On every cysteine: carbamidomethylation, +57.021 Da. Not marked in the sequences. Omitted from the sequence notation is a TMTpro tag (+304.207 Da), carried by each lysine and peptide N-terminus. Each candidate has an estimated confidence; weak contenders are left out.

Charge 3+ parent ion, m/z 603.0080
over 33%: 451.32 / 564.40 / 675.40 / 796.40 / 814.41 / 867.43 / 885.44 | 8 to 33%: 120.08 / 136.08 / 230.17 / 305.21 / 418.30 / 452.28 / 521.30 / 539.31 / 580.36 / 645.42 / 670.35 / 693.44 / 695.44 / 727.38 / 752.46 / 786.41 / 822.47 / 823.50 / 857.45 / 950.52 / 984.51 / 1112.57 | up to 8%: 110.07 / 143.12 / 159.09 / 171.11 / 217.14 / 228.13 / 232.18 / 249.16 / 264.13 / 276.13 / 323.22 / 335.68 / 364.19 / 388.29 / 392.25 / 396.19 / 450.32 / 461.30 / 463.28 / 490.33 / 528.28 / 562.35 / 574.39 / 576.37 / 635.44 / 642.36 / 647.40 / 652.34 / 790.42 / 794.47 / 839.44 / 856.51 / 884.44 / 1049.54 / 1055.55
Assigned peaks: y1 +K = 451.32, y2 +L = 564.40, y3 +M = 695.44, y4 +G = 752.46, y5 +A = 823.50, b1 +F = 452.28, b2 +S = 539.31, b3 +M = 670.35, b4 +G = 727.38, b5 +S = 814.41, b6 +A = 885.44, b7 +V = 984.51, b8 +A = 1055.55, b9 +G = 1112.57, b2-H2O = 521.30, b3-H2O = 652.34, b5-H2O = 796.40, b6-H2O = 867.43, a3 = 642.36, a5 = 786.41, a6 = 857.45, int(AV-CO) = 143.12, int(AV) = 171.11, int(VAG) = 228.13, imm F = 120.08, tag ion = 305.21
Ranked matches:
1. FSMGSAVAGMLK [0.99]
Modified residues: only the fixed ones
Molecular formula: C68[13C]14H137N15[15N]4O21S2
Bond coverage: 11 of 11
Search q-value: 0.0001
Protein match: Complex I assembly factor ACAD9, mitochondrial (Acad9, Q8JZN5)
Taxon: Mus musculus
Observed mass: 1806.002 Da

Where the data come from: The analysed material came from Mus musculus. Protease: trypsin. The measurements were made on Orbitrap Fusion Lumos.